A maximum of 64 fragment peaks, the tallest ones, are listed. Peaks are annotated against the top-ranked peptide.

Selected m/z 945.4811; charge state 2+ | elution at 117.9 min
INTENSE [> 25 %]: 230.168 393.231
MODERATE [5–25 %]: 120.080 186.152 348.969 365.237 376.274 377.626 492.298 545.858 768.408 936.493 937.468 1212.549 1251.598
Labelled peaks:
376.274  y1 +K[TMT6plex]
1251.598  y9
393.231  b1 +[TMT6plex]-Y
492.298  b2 +V
768.408  b4 +FE
365.237  a1
120.080  Imm-F
230.168  whole tag
Best hit: [TMT6plex]-YVFENTNDSSQK[TMT6plex] (confidence 99%)
Calculated mass: 1888.9573 Da
Mass error: -5.1 ppm
Cleavages seen: 5 of 11
Measured neutral mass: 1888.948 Da
Residues whose order the peaks leave open: N5-Q11

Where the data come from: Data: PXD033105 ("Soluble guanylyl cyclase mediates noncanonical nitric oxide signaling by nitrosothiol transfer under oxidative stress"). Species listed for the study: Mus musculus and Rattus norvegicus. Digested with trypsin. The measurements were made on Q Exactive HF.